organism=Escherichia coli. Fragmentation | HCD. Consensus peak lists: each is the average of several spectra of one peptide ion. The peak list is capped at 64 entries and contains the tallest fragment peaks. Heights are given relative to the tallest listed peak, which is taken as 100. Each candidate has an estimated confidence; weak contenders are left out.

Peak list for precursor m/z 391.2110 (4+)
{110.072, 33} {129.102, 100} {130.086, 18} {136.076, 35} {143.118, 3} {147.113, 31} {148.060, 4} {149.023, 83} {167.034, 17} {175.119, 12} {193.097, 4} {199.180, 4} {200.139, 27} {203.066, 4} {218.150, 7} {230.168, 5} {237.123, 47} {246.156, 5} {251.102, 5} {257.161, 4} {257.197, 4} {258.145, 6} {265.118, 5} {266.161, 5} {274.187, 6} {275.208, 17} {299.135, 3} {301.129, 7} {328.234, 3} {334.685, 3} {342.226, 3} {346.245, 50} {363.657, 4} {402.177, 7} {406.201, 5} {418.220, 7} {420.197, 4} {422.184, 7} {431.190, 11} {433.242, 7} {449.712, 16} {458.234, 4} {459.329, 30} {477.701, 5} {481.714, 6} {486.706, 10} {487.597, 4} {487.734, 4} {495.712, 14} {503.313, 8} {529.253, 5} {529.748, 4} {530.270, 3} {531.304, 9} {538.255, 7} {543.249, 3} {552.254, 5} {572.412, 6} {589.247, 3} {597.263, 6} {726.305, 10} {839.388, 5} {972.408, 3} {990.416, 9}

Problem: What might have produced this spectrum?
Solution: TYHKESDELIAKK
Confidence in the match: 99%
Next best: none in contention

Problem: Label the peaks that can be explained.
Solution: Imm-H 110.072; y1-H2O 129.102; y1-NH3 130.086; Imm-Y 136.076; y1 147.113; AK internal 200.139; SD internal 203.066; y4++ 230.168; a2 237.123; y2-H2O 257.197; KE internal 258.145; b2 265.118; HK internal 266.161; y2 275.208; YH internal 301.129; y3-H2O 328.234; y6-H2O++ 342.226; y3 346.245; b3 402.177; b10+++ 406.201; b7-H2O++ 422.184; b7++ 431.190; y11+++ 433.242; y4 459.329; b8-H2O++ 486.706; y12+++ 487.597; b8++ 495.712; b4 530.270; b9-H2O++ 543.249; b9++ 552.254; y5 572.412; b8-H2O 972.408; b8 990.416

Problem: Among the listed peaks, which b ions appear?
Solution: b2, b3, b4, b7, b8, b9 and b10.

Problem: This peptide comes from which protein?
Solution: Triosephosphate isomerase (tpiA, P0A858), residues 100 to 112.